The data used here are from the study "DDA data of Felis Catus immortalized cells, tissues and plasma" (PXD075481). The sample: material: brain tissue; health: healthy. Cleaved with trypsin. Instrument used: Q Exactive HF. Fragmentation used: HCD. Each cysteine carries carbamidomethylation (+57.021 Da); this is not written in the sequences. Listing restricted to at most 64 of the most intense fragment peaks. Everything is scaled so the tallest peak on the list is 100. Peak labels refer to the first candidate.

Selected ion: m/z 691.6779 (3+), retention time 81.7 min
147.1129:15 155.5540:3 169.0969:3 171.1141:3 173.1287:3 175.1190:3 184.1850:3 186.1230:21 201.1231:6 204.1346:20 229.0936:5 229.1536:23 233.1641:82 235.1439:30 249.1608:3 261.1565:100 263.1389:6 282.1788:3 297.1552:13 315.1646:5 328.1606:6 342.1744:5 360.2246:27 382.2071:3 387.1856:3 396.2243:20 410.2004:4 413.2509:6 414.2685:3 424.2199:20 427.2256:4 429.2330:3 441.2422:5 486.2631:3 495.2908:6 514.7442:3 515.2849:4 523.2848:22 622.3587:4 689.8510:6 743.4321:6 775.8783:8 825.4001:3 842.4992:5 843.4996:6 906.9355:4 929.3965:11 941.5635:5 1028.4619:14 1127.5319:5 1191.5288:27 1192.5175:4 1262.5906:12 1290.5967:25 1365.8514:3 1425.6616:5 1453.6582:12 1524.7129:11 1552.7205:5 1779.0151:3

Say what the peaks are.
{"147.1129": "y1", "204.1346": "y2", "360.2246": "y4", "622.3587": "y6", "689.8510": "y12(2+)", "825.4001": "y15(2+)", "261.1565": "b2", "424.2199": "b3", "523.2848": "b4", "775.8783": "b13(2+)", "906.9355": "b15(2+)", "186.1230": "y2-H2O", "233.1641": "a2", "396.2243": "a3", "235.1439": "internal YV-CO", "263.1389": "internal YV"}

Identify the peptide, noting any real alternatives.
FLYVGDDRNIEEVYVGGK [0.99]

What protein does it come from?
Guanine deaminase (GDA, A0ABI7ZYE6), residues 428 to 445.

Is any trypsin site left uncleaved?
Uncut after R8; total 1.

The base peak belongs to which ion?
The signal at m/z 261.1565 corresponds to b2, namely the first 2 residues (FL), charge 1+.

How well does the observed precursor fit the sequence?
Against the calculated m/z of 691.6811, the error is -4.6 ppm.